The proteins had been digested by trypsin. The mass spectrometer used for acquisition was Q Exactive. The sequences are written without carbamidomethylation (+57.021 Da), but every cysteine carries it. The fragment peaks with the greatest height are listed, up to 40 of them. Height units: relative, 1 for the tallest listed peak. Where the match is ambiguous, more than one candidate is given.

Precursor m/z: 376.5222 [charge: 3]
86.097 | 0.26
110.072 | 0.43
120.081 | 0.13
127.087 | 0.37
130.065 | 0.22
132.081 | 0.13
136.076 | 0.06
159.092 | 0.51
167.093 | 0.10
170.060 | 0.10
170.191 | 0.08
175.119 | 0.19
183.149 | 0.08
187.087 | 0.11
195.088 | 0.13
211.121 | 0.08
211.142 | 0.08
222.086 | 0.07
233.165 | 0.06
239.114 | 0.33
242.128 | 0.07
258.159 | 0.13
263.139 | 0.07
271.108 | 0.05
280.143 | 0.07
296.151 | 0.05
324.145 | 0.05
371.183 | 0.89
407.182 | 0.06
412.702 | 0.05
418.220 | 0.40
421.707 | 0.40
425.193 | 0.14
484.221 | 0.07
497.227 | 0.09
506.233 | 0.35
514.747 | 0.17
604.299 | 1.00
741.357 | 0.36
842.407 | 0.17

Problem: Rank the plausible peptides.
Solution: VWTHWGWR
P(correct): 99%

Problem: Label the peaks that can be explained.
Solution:
- imm H, 110.07
- imm W, 159.09
- y1, 175.12
- int TH, 239.11
- a2, 258.16
- int HW-CO, 296.15
- int HW, 324.15
- y5++, 371.18
- int WTH-H2O, 407.18
- y6-H2O++, 412.70
- y3, 418.22
- y6++, 421.71
- int WTH, 425.19
- y7-NH3++, 506.23
- y7++, 514.75
- y4, 604.30
- y5, 741.36
- y6, 842.41

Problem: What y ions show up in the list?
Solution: y1, y3, y4, y5, y6 and y7.

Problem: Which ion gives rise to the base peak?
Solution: m/z 604.299: y4, the last 4 residues (WGWR), charge 1+.

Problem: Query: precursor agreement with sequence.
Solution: theoretical_mz=376.5226; error=-1.2 ppm.